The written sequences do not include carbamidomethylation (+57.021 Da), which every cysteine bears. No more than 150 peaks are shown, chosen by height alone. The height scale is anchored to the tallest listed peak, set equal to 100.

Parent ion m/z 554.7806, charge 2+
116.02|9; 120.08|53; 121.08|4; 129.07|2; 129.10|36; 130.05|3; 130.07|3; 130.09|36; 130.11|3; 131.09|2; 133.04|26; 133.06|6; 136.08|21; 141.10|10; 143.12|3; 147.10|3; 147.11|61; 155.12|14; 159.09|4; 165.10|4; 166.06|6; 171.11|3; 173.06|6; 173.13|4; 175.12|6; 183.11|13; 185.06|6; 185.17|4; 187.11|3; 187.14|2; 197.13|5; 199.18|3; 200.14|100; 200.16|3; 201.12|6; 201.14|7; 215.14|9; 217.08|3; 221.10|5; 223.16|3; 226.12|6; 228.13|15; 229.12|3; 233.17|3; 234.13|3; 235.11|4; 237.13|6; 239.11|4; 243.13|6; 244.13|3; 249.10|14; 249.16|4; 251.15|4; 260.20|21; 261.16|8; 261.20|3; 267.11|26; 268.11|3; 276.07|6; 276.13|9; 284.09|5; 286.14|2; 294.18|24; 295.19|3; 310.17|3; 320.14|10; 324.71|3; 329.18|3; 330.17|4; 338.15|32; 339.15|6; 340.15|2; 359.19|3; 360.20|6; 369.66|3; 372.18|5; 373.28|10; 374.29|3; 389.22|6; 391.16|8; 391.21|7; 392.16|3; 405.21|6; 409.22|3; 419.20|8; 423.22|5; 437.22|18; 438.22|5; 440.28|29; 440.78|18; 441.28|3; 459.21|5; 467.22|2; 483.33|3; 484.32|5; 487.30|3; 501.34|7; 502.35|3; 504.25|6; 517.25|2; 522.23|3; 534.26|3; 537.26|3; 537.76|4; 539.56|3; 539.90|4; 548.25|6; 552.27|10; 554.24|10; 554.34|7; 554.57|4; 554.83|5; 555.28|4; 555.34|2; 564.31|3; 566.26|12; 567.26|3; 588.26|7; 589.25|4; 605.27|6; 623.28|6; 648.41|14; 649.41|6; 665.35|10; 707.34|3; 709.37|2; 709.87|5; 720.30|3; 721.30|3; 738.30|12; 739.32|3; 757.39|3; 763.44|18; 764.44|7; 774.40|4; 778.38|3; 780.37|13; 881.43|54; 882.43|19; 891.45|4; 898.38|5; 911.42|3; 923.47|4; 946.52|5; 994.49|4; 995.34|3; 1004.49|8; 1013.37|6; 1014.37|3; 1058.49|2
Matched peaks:
y1: 147.11
y2: 294.18
y3: 423.22
y4: 552.27
y5: 665.35
y6: 780.37
y7: 881.43
b2: 228.13
b3: 329.18
y1-H2O: 129.10
y1-NH3: 130.09
y3-H2O: 405.21
y4-H2O: 534.26
a2: 200.14
int ITD: 330.17
int IEE: 372.18
F immonium: 120.08
F immonium M+1: 121.08
y1-NH3 M+1: 131.09
a2 M+1: 201.14
y2 M+1: 295.19
y7 M+1: 882.43
Best match: NITDIEEFK
Confidence: very high, 99%
Mods: none; Formula: C49H77N11O18; Precursor mass error: +1.7 ppm; Bonds covered: 7 of 8; Termini: one end was not made by the enzyme; Residues the ladder does not order: N1-I2

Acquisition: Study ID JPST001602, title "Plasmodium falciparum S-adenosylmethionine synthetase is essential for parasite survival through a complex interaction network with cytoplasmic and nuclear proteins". Sample details: organism: Plasmodium falciparum; strain: NF54; extract: streptavidin pull-down of biotinylated proteins; method: nanoLC-MS/MS Orbitrap Exploris 480 DDA positive mode. The proteins were cleaved with trypsin. Spectra were acquired by HCD fragmentation.